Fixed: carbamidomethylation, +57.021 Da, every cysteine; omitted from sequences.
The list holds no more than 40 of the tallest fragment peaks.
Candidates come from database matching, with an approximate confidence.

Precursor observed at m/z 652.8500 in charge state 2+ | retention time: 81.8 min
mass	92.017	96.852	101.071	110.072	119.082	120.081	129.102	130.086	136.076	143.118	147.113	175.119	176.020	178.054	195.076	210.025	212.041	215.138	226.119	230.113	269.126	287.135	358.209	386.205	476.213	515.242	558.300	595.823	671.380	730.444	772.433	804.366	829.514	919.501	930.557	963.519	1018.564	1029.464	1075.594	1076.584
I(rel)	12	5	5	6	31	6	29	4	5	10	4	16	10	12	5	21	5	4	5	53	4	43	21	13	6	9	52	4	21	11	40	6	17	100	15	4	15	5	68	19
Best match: TQGVFTLPANTR
Assignment confidence: 99%
Close rivals: n/a
PTMs: none | Precursor mass error: -2.3 ppm | Share of listed intensity explained: 64% | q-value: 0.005 | From protein: Fucose-binding lectin PA-IIL (lecB, Q9HYN5) | Location: 3-14 | Neutral mass: 1303.685 Da | Cleavage: one end was not made by the enzyme
Peak labels: Imm-Q = 101.071, Imm-F = 120.081, y(1) = 175.119, internal-TL = 215.138, b(2) = 230.113, b(3)-H2O = 269.126, b(3) = 287.135, a(4) = 358.209, b(4) = 386.205, y(5) = 558.300, y(6) = 671.380, y(7) = 772.433, y(8) = 919.501, y(9) = 1018.564, y(10) = 1075.594

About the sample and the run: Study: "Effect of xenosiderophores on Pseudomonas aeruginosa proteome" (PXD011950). The biological material was derived from Pseudomonas aeruginosa PAO1. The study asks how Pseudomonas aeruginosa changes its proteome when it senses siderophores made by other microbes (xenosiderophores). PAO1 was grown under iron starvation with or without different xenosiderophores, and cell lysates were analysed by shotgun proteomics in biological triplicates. Protein digestion was performed with trypsin. Measurements were performed with Q Exactive as the instrument.